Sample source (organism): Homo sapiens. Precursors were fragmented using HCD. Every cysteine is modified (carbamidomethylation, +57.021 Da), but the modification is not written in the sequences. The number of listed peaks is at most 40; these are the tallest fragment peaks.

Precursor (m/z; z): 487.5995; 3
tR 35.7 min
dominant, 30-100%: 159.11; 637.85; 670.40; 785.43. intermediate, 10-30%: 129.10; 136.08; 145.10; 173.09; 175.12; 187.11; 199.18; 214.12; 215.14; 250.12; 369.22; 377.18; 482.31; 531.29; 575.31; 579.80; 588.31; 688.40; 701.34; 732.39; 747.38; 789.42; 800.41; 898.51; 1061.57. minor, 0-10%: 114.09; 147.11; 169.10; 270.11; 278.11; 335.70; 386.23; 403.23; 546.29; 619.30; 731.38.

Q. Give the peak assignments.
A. y1 at 147.11 | y3++ at 145.10 | y4 at 386.23 | y6 at 670.40 | y6++ at 335.70 | y7 at 785.43 | y8 at 898.51 | y9 at 1061.57 | y9++ at 531.29 | y10++ at 588.31 | y11++ at 637.85 | b2 at 187.11 | y1-H2O at 129.10 | y10-NH3++ at 579.80 | b2-H2O at 169.10 | a2 at 159.11 | int. VN at 214.12 | int. NY-CO at 250.12 | int. NY at 278.11 | int. VNY at 377.18 | imm Y at 136.08

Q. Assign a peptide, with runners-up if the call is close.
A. SVVNYIDQRPAAK (confidence 0.99)

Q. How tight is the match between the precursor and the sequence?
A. Theoretical m/z 487.6001; mass error -1.1 ppm.

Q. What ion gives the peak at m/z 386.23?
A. Identity of m/z 386.23: y4 - the last 4 residues (PAAK), charge 1+.